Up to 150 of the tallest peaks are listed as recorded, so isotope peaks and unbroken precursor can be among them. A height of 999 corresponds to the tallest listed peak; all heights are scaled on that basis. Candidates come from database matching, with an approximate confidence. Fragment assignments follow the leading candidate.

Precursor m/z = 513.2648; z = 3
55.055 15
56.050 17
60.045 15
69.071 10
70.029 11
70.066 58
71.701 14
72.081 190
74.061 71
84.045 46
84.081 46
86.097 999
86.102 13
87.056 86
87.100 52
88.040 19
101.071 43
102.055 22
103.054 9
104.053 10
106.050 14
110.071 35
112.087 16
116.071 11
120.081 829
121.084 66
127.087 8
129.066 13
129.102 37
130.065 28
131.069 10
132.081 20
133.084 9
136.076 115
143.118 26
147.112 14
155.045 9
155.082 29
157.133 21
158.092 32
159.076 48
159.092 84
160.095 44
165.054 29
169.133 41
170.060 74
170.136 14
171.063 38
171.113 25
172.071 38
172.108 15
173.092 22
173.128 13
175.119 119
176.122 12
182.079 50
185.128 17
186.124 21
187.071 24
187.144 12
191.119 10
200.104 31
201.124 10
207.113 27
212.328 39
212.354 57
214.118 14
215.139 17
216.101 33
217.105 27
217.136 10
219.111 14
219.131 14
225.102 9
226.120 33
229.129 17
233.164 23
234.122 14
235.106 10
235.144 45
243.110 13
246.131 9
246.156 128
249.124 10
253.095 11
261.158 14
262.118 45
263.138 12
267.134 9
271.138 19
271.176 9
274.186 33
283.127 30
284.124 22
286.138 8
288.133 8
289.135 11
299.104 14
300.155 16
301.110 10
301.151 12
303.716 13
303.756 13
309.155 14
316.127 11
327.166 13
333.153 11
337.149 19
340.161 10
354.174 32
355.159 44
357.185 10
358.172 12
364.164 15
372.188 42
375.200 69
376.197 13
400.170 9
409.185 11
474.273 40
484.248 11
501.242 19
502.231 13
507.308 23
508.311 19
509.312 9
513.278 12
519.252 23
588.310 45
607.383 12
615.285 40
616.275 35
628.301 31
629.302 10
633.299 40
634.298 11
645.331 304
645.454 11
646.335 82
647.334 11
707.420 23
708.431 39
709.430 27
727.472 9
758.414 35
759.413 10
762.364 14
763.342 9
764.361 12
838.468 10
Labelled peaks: 175.119 = y1 +R, 246.156 = y2 +A, 375.200 = y3 +E, 588.310 = y5 +NV, 645.331 = y6 +G, 758.414 = y7 +L, 200.104 = b2 +QA, 301.151 = b3 +T, 372.188 = b4 +A, 519.252 = b5 +F, 633.299 = b6 +N, 158.092 = y1-NH3, 229.129 = y2-NH3, 357.185 = y3-H2O, 358.172 = y3-NH3, 628.301 = y6-NH3, 284.124 = b3-NH3, 354.174 = b4-H2O, 355.159 = b4-NH3, 501.242 = b5-H2O, 502.231 = b5-NH3, 615.285 = b6-H2O, 616.275 = b6-NH3, 762.364 = b7-H2O, 763.342 = b7-NH3, 101.071 = a1, 172.108 = a2, 143.118 = internal LG-CO, 155.082 = internal AT-H2O, 171.113 = internal LG, 172.071 = internal GN, 173.092 = internal AT, 186.124 = internal NV-CO, 191.119 = internal AF-CO, 214.118 = internal NV, 219.111 = internal AF, 233.164 = internal FL-CO, 234.122 = internal FN-CO, 261.158 = internal FL, 262.118 = internal FN, 271.138 = internal GNV, 300.155 = internal VEA, 333.153 = internal AFN, 409.185 = internal FNF, 72.081 = immonium V, 74.061 = immonium T, 84.045 = immonium E-H2O, 86.097 = immonium L/I, 87.056 = immonium N, 102.055 = immonium E, 112.087 = immonium R-NH3, 120.081 = immonium F, 87.100 = immonium L/I iso1, 121.084 = immonium F iso1, 176.122 = y1 iso1, 629.302 = y6-NH3 iso1, 634.298 = b6 iso1, 646.335 = y6 iso1, 647.334 = y6 iso2, 759.413 = y7 iso1
Candidate peptides:
  QATAFNFLGNVEAR (0.99)
Chemical formula: C68H104N20O21 | Monoisotopic mass: 1536.7685 Da | Explained intensity: 67% | From protein: Phosphate acyltransferase (plsX, A0A3F3HE58) | Position in protein: 200-213 | Precursor neutral mass: 1536.773 Da

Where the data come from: This sample is of Fructobacillus tropaeoli origin. Sample conditions: strain: CRL 2034; material: cell-free extract; medium: MRSf; time: 24 h growth; extract: size-exclusion chromatography selenium peak fraction, trypsin digest. Protein cleavage by trypsin. For these measurements the instrument was Q Exactive HF and fragmentation was done by HCD.